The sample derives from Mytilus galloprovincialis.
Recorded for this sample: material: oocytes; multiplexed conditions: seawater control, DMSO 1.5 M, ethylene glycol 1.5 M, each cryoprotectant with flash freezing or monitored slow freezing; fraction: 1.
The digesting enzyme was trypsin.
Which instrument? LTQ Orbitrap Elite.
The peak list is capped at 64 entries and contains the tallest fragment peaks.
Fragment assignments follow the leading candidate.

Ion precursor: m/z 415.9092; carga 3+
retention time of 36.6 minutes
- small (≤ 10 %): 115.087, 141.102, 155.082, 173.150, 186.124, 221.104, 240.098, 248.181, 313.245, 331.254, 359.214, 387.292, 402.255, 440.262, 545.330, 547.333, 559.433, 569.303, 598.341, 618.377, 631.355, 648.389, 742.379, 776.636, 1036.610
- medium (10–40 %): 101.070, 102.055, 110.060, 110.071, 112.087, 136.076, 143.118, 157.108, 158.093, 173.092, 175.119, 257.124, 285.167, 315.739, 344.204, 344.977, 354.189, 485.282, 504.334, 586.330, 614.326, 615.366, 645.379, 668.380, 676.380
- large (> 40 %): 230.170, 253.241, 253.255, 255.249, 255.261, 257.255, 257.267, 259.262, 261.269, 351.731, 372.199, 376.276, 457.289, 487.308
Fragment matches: {"imm(Q)": 101.07, "imm(E)": 102.06, "imm(R-NH3)": 112.09, "cleaved tag": 230.17, "b2": 285.17, "a3": 344.20, "b3-H2O": 354.19, "b3": 372.20, "y1": 376.28, "a4": 457.29, "b4": 485.28, "y2-NH3": 487.31, "y2": 504.33, "a5": 586.33, "b5": 614.33, "y3-NH3": 615.37, "b6": 742.38}
ID: RQSLEQQK(+229.16) (prob. 0.99)
Modifications: a TMT 6/10/11-plex tag on K8
Calculated monoisotopic mass: 1244.7040 Da
Precursor mass error: +1.4 ppm
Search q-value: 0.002
Protein match: Stathmin (MGAL_10B030911, A0A8B6CY79)
Species: Mytilus galloprovincialis
Neutral mass: 1244.706 Da
Residues whose order the peaks leave open: R1-Q2